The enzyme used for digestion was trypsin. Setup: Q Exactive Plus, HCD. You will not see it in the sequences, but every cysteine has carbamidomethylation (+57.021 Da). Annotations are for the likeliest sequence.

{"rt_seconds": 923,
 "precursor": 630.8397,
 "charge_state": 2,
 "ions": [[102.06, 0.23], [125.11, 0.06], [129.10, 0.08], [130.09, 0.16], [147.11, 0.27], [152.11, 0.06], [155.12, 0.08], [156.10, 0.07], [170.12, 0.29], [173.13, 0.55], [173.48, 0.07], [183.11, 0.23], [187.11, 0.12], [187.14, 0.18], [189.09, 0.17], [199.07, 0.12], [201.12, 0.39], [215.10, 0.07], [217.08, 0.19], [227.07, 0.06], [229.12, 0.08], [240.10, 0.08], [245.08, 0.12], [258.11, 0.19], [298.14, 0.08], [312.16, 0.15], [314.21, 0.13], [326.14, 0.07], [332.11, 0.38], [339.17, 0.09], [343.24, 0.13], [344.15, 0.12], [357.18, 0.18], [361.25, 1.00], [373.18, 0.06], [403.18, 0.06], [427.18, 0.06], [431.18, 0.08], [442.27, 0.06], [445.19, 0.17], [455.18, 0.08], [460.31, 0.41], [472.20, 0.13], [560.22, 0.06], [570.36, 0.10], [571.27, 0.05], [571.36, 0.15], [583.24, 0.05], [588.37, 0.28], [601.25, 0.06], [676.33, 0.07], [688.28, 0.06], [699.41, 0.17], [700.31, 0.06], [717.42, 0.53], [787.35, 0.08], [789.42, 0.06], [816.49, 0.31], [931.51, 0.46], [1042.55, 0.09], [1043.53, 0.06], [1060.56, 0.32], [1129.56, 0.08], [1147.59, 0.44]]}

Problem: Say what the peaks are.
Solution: 147.11 y1 +K, 361.25 y2 +K[hydroxyisobutyryl], 460.31 y3 +V, 588.37 y4 +Q, 717.42 y5 +E, 816.49 y6 +V, 931.51 y7 +D, 1060.56 y8 +E, 1147.59 y9 +S, 201.12 b2 +LS, 445.19 b4 +ED, 129.10 y1-H2O, 130.09 y1-NH3, 343.24 y2-H2O, 570.36 y4-H2O, 699.41 y5-H2O, 1042.55 y8-H2O, 1043.53 y8-NH3, 183.11 b2-H2O, 312.16 b3-H2O, 427.18 b4-H2O, 173.13 a2, 187.11 internal DV-CO, 189.09 internal SE-CO, 199.07 internal SE-H2O, 215.10 internal DV, 217.08 internal SE, 227.07 internal ED-H2O, 229.12 internal VE, 240.10 internal EQ-H2O, 245.08 internal ED, 258.11 internal EQ, 314.21 internal VK[hydroxyisobutyryl], 326.14 internal EDV-H2O, 332.11 internal SED, 339.17 internal VEQ-H2O, 344.15 internal EDV, 357.18 internal VEQ, 431.18 internal SEDV, 442.27 internal QVK[hydroxyisobutyryl], 472.20 internal DVEQ, 102.06 Imm-E

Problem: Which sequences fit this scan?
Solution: LSEDVEQVK[hydroxyisobutyryl]K
ID confidence: 0.90